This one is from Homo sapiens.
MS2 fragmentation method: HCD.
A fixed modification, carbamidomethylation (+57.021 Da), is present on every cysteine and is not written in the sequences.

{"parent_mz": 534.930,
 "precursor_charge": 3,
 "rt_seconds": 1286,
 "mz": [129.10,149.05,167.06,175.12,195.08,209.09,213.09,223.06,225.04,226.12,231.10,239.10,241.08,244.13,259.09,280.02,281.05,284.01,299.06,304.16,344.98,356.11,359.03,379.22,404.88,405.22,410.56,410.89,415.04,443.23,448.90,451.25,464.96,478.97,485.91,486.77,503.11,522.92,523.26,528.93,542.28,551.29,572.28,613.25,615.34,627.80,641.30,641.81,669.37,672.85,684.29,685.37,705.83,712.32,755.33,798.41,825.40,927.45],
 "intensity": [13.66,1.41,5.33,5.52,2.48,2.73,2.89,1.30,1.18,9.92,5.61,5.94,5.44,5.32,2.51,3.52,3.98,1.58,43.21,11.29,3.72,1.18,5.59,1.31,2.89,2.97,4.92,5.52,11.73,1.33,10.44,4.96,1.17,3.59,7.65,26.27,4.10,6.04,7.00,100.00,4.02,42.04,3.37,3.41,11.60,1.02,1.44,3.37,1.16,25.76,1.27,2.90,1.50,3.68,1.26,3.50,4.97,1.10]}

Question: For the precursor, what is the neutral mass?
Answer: 1601.768 Da, i.e. (m/z − 1.00728) × 3.

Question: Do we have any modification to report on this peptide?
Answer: None to report.

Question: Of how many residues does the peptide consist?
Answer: 13 residues in total.

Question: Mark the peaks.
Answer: y1 +R 175.12; y2 +E 304.16; y7++ 451.25; y8++ +A 486.77; y9++ +E 551.29; y10++ +K 615.34; y10+++ 410.56; y11++ +D 672.85; y11+++ 448.90; b2 +EE 259.09; y4-NH3 572.28; y5-NH3 685.37; y9-H2O++ 542.28; b2-H2O 241.08; b3-H2O 356.11; b5-H2O 613.25; b6-H2O 684.29; b7-H2O 755.33; b11-H2O++ 641.30; b12-H2O++ 705.83; a2 231.10; prec-H2O+++ 528.93; DK internal 244.13; y10+++ isotope 410.89

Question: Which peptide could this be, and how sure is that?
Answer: EEDKEAAQLREER 99%